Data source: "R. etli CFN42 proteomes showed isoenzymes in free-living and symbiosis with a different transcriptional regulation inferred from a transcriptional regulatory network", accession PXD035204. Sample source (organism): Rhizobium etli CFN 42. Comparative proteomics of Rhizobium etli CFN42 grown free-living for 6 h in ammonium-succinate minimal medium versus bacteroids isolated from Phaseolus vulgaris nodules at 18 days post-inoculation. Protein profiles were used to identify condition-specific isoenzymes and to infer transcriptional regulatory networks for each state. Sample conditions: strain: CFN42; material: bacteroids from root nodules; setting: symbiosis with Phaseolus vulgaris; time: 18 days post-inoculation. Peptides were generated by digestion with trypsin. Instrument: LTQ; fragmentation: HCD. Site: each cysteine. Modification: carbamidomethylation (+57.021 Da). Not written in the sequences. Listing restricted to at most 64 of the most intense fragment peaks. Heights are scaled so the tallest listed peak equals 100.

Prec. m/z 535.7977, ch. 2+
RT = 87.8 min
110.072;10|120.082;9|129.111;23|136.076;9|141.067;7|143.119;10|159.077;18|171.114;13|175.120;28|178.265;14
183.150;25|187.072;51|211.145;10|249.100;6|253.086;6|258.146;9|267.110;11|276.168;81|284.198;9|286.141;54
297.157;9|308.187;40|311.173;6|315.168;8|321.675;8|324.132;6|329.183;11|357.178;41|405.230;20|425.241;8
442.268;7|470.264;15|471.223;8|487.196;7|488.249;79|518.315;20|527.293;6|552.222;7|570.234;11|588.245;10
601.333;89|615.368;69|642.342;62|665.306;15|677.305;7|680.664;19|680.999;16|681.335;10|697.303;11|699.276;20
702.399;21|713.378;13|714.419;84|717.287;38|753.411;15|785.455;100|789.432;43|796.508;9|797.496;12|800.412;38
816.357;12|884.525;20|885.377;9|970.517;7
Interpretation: GEVAILPDTR
Estimated confidence: 0.99
Modified residues: none; Backbone bonds with an ion: 7 of 9; Organism: Rhizobium etli; Observed mass: 1069.581 Da
Peak annotations: {"y1": 175.120, "y2": 276.168, "y4": 488.249, "y5": 601.333, "y6": 714.419, "y7": 785.455, "y8": 884.525, "b2": 187.072, "b3": 286.141, "b4": 357.178, "b5": 470.264, "y4-NH3": 471.223, "a2": 159.077, "a3": 258.146, "a4": 329.183, "a5": 442.268, "int. VA-CO": 143.119, "int. VA": 171.114, "int. LP-CO": 183.150, "int. LP": 211.145, "int. VAI": 284.198}
Likely also present: EHGYTEVSSPLMVR (3+), giving b2 267.110, b3 324.132, y3 405.230, b4 487.196, y4 518.315, b5 588.245, y5 615.368, y6 702.399, b6 717.287, y7 789.432, b7 816.357